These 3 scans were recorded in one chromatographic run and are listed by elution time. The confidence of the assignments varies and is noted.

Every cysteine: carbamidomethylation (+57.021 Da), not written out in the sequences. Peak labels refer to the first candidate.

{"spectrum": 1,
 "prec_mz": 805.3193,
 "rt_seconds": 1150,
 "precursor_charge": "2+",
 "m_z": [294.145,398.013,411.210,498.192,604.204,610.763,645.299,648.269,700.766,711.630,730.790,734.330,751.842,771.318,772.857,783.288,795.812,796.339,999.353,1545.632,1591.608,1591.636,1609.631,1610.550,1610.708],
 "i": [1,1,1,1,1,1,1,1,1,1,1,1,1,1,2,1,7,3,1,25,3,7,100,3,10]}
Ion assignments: y2 +M[Oxidation]K = 294.145, y6 = 771.318, b7 = 999.353, prec = 1609.631
Peptide: KECEEYCSVMM[Oxidation]K - moderate, 75% or KECEEYCSVM[Oxidation]MK - very low, 15%
Too few site-determining ions to place the modification firmly.

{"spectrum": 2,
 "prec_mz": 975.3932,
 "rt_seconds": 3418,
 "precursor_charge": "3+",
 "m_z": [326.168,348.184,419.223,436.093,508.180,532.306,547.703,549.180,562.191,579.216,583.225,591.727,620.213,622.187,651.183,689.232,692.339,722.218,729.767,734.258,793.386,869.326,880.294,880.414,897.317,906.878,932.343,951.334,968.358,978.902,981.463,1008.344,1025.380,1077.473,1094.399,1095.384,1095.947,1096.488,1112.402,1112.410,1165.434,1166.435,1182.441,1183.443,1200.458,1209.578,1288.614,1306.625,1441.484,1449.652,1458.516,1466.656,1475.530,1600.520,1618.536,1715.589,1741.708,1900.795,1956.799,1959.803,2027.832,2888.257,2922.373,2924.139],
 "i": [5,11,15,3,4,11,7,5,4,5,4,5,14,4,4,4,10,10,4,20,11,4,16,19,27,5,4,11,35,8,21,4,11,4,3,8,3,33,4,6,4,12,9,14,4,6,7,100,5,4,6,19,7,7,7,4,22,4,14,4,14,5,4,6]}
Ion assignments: y3 +SNK = 348.184, y4 +A = 419.223, y5 +L = 532.306, y6 +C = 692.339, y7 +T = 793.386, y8 +S = 880.414, y9 +T = 981.463, y10 +D = 1096.488, y11 +L = 1209.578, y12 +P = 1306.625, y13 +C = 1466.656, y15 +CD = 1741.708, y16(2+) +A = 906.878, y18 +GS = 1956.799, y18(2+) = 978.902, y19 +A = 2027.832, y20(2+) +Y = 1095.947, b4 = 549.180, b5 +A = 620.213, b6 +N = 734.258, b7 +Y = 897.317, b8 +A = 968.358, b9 +G = 1025.380, b10 +S = 1112.410, b11 +A = 1183.443, b13 +CD = 1458.516, b14 +C = 1618.536, b15 +P = 1715.589, y12-H2O = 1288.614, b7-NH3 = 880.294, b8-NH3 = 951.334, b9-NH3 = 1008.344, b10-H2O = 1094.399, b10-NH3 = 1095.384, b11-H2O = 1165.434, b13-NH3 = 1441.484, b14-H2O = 1600.520, a7 = 869.326, prec = 2924.139, int. PLD = 326.168, int. CDC = 436.093
Peptide: CICDANYAGSACDCPLDTSTCLASNK - very high, 99%
Calculated monoisotopic mass: 2923.1551 Da; Precursor mass error: +0.9 ppm; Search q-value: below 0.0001

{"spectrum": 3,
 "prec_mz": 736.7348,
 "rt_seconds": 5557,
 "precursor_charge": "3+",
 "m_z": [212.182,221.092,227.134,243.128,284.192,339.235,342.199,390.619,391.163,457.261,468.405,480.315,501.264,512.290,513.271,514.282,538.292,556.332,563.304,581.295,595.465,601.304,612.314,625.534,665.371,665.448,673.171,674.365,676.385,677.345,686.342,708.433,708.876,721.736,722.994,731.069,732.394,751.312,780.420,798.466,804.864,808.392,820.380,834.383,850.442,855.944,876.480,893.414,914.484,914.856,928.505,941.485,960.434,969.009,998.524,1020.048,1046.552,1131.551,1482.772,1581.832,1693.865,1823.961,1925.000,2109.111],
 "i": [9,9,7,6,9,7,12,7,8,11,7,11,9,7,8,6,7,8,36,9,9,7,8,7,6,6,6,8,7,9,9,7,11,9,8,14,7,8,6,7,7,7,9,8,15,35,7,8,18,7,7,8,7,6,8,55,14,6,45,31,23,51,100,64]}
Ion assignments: y5 = 563.304, y6 +L = 676.385, y8 +SS = 850.442, y13 = 1482.772, y14 +V = 1581.832, y15(2+) +E = 855.944, y16 +L = 1823.961, y17 +T = 1925.000, y19 +AL = 2109.111, b3 +VAL = 284.192, y11-NH3(2+) = 612.314, y15-NH3 = 1693.865, y19-NH3(2+) = 1046.552, b5-H2O = 480.315, b7-H2O = 708.433, prec-NH3(3+) = 731.069, int. LEV = 342.199, int. LTLE = 457.261
Peptide: VALTLEVLEDKFSSLTLDSK - high, 90%
Calculated monoisotopic mass: 2207.1937 Da; Precursor mass error: -5.0 ppm; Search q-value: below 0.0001

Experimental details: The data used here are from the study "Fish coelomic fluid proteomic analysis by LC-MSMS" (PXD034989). Protein cleavage by trypsin. Data acquired on timsTOF Pro.